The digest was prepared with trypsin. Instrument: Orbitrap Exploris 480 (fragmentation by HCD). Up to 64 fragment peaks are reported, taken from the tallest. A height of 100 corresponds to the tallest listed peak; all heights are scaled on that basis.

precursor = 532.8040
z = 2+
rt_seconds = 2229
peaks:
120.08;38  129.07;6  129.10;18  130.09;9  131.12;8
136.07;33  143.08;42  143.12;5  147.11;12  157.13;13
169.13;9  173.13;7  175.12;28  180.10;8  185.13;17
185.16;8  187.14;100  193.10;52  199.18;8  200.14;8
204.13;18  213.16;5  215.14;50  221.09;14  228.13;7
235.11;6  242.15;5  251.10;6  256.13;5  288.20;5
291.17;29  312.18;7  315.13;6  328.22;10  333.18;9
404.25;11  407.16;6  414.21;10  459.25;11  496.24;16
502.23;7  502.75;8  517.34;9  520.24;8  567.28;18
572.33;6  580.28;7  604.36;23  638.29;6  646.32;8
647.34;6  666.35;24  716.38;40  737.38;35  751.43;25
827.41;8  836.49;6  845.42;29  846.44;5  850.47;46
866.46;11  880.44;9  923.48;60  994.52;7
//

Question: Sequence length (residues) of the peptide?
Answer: Number of residues: 10.

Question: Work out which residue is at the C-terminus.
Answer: Lysine, symbol K.

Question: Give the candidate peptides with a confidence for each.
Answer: TLLAVAYEGK (0.99)

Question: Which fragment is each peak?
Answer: a2 at 187.14, b2 at 215.14, y8 at 850.47, y7 at 737.38, Y immonium at 136.07, y6 at 666.35, y1-18 at 129.10, y5 at 567.28, y2 at 204.13, y4 at 496.24, y1 at 147.11, b3 at 328.22, y3 at 333.18, y1-17 at 130.09, int AVA at 242.15

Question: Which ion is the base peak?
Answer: For m/z 187.14, the assignment is a2: the first 2 residues (TL), charge 1+, minus CO.

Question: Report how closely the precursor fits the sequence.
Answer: By calculation the m/z is 532.8030, which means an error of +2.0 ppm.

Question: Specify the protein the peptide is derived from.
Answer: Ribosome biogenesis protein BOP1 homolog (Y48B6A.1, Q9U2A9), residues 401 to 410.

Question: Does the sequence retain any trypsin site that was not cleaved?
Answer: No site was missed.